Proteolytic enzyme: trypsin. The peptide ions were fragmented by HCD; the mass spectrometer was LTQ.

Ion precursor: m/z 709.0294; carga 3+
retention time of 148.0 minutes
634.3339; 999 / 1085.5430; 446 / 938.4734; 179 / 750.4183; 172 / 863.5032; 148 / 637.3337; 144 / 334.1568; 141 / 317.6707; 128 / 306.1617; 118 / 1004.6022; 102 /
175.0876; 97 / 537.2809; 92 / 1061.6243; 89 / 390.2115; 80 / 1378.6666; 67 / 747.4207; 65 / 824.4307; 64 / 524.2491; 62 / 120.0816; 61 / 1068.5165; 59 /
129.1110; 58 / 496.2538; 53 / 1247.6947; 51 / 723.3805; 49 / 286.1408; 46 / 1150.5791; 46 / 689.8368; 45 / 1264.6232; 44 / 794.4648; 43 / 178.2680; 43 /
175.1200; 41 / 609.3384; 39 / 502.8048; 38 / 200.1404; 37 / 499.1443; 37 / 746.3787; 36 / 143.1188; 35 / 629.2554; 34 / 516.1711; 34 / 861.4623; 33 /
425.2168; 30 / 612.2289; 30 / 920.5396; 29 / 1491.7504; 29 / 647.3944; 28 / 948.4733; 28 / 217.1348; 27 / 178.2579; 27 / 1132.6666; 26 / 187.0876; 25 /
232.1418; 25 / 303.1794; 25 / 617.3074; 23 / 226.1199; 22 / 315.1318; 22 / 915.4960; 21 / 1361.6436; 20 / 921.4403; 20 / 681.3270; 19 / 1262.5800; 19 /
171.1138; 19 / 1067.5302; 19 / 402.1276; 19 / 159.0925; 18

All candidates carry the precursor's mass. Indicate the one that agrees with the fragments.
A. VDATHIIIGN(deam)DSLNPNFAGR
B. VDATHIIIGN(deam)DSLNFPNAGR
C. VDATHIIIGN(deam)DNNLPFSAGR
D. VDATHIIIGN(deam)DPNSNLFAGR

C, VDATHIIIGN(deam)DNNLPFSAGR.

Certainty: 0.90
Peak annotations: F immonium 120.0816, internal IG-CO 143.1188, internal IG 171.1138, y(1) 175.1200, y(2) 232.1418, b(3) 286.1408, y(3) 303.1794, y(6)²⁺ 317.6707, y(4) 390.2115, internal GN(deam)DN 402.1276, a(5) 496.2538, b(5) 524.2491, y(5) 537.2809, a(6) 609.3384, y(6)-NH3 617.3074, y(6) 634.3339, b(6) 637.3337, b(13)-NH3²⁺ 681.3270, b(13)²⁺ 689.8368, b(14)²⁺ 746.3787, y(7) 747.4207, b(7) 750.4183, y(8) 861.4623, b(8) 863.5032, b(18)-H2O²⁺ 938.4734, b(11) 1150.5791, y(12) 1262.5800, b(12) 1264.6232, b(13)-NH3 1361.6436, b(13) 1378.6666, b(14) 1491.7504